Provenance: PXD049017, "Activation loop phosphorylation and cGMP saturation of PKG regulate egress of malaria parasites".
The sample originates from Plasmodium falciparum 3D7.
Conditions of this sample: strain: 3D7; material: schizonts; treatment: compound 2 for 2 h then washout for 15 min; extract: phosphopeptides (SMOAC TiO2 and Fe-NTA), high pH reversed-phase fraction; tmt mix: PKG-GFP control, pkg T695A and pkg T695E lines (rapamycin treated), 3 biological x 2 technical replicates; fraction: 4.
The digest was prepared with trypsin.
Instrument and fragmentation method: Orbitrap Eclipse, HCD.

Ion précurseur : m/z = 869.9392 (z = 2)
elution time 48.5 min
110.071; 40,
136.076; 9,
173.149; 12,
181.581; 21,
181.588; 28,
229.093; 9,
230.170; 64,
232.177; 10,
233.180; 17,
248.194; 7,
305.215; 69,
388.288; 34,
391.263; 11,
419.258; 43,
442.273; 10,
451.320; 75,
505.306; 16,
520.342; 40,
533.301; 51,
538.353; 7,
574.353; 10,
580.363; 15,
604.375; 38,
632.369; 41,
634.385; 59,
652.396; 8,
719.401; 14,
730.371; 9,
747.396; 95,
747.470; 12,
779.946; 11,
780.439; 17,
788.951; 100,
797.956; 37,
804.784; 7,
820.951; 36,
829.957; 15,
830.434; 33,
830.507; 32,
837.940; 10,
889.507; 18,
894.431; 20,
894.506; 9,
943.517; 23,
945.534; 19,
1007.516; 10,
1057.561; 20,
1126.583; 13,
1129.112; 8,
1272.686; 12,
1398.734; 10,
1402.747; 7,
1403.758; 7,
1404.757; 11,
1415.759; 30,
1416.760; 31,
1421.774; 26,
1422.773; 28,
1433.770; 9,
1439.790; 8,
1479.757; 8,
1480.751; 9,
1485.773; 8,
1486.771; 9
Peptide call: (+304.21)-NNVDM(+15.99)INS(+79.97)K(+304.21)
Estimated probability: 99%
Competing matches: -
Mods: a TMTpro tag on the N-terminus, oxidation on M5, phosphorylation on S8 and a TMTpro tag on K9
Molecular formula: C57[13C]14H122N15[15N]4O26PS
Theoretical neutral mass: 1737.8618 Da
Matched intensity: 48%
From protein: Calponin homology domain-containing protein, putative (PF3D7_1447800, Q8IKZ7)
Organism: Plasmodium falciparum
Measured neutral mass: 1737.864 Da
Order taken from the database: N7-S8
Peak assignments: 305.215: tag ion | 391.263: a1 | 419.258: b1 | 451.320: y1 | 505.306: a2 | 520.342: y2-H3PO4 | 533.301: b2 | 604.375: a3 | 632.369: b3 | 634.385: y3-H3PO4 | 719.401: a4 | 730.371: b4-NH3 | 747.396: b4 | 747.470: y4-H3PO4 | 820.951: precursor-H3PO4(2+) | 830.434: b5-CH4SO | 837.940: precursor-CH4SO(2+) | 894.431: b5 | 894.506: y5-H3PO4 | 943.517: b6-CH4SO | 1007.516: b6 | 1057.561: b7-CH4SO